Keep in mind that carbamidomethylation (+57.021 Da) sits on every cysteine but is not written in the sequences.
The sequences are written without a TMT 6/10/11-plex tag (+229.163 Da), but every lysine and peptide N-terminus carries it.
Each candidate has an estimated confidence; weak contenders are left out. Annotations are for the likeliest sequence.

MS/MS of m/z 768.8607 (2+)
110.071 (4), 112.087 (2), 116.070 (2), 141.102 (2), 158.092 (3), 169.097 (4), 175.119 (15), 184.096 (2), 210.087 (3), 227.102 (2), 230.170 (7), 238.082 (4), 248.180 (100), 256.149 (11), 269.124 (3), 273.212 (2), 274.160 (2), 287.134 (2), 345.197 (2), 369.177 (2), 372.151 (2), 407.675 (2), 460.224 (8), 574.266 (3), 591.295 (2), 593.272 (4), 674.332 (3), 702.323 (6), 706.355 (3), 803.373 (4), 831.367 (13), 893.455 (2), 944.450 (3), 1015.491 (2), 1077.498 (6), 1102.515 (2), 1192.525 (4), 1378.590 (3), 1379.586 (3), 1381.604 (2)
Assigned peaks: 175.119: y1, 593.272: y5, 706.355: y6, 1077.498: y9, 1192.525: y10, 345.197: b1, 460.224: b2, 574.266: b3, 702.323: b4, 831.367: b5, 944.450: b6, 1015.491: b7, 1102.515: b8, 158.092: y1-NH3, 287.134: y2-NH3, 674.332: a4, 803.373: a5, 372.151: int. NQE, 112.087: immonium R-NH3, 230.170: whole tag
Peptide call: DDNQEIASMER (prob. 99%)
Mods: only the fixed ones
Molecular formula: C58[13C]4H102N17[15N]O25S
Matched intensity: 37%
Bond coverage: 9 of 10
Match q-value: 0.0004
Source protein: Intraflagellar transport protein 74 homolog (IFT74, Q96LB3)
Organism: Homo sapiens
Measured neutral mass: 1535.707 Da
Residues the ladder does not order: M9-E10

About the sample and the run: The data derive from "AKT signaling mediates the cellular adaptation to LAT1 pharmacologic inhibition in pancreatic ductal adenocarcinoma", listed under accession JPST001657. The origin of the sample is Homo sapiens. Conditions of this sample: strain: MIA PaCa-2; material: cells. Enzyme: trypsin. The instrument in this experiment was Q Exactive.